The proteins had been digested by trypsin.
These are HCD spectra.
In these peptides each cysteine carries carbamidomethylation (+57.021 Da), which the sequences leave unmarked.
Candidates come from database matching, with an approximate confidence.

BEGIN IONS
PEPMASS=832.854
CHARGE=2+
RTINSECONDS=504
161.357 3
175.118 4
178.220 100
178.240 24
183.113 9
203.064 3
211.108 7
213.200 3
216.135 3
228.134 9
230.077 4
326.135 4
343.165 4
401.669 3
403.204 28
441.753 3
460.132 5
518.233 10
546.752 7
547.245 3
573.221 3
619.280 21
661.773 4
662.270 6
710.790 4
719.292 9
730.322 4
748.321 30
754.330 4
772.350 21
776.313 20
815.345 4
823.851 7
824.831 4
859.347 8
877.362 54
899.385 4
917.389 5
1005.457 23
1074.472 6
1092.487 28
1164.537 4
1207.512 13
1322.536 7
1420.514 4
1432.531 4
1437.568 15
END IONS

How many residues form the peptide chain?
Number of residues: 14.

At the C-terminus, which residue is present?
Residue: arginine (R).

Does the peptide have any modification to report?
Negative.

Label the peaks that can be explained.
175.118 → y1
403.204 → y3
518.233 → y4
619.280 → y5
748.321 → y6
877.362 → y7
1005.457 → y8
1092.487 → y9
546.752 → y9++
1207.512 → y10
1322.536 → y11
661.773 → y11++
1437.568 → y12
719.292 → y12++
776.313 → y13++
228.134 → b2
343.165 → b3
573.221 → b5
917.389 → b8
730.322 → y6-H2O
859.347 → y7-H2O
1074.472 → y9-H2O
710.790 → y12-NH3++
211.108 → b2-NH3
326.135 → b3-NH3
899.385 → b8-H2O
823.851 → p-H2O++
203.064 → int. DS
216.135 → int. SK
230.077 → int. ND
460.132 → int. NDDD

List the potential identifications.
LNDDDSKEETDNNR
ID confidence: high
Next best: none

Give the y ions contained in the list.
y1, y3, y4, y5, y6, y7, y8, y9, y10, y11, y12 and y13.

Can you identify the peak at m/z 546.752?
The peak at m/z 546.752 belongs to y9++, i.e. the last 9 residues (SKEETDNNR), charge 2+.

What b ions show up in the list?
b2, b3, b5 and b8.

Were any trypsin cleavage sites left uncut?
1; cleavage was missed after K7.